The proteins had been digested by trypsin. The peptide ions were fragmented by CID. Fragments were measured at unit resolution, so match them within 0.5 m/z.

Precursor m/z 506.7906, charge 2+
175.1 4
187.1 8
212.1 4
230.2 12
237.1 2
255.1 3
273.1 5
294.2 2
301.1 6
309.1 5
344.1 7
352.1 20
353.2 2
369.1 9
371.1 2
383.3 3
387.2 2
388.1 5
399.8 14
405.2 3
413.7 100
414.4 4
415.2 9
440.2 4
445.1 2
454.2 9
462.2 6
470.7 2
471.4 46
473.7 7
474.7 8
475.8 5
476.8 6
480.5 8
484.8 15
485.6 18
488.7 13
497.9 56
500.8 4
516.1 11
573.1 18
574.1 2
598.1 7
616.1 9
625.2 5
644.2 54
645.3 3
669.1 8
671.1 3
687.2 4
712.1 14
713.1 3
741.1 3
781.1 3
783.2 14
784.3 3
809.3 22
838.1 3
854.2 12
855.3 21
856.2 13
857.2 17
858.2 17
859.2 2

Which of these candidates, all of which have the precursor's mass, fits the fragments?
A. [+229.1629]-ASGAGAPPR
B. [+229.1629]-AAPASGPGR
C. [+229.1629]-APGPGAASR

Candidate A.

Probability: 99%
What each peak is:
y1 175.1
y3 369.1
y4 440.2
y7 625.2
y8 712.1
b1 301.1
b2 388.1
b3 445.1
b4 516.1
b5 573.1
b6 644.2
y3-17 352.1
a1 273.1
prec-18(2+) 497.9
y3-17 M+1 353.2
b5 M+1 574.1
b6 M+1 645.3
y8 M+1 713.1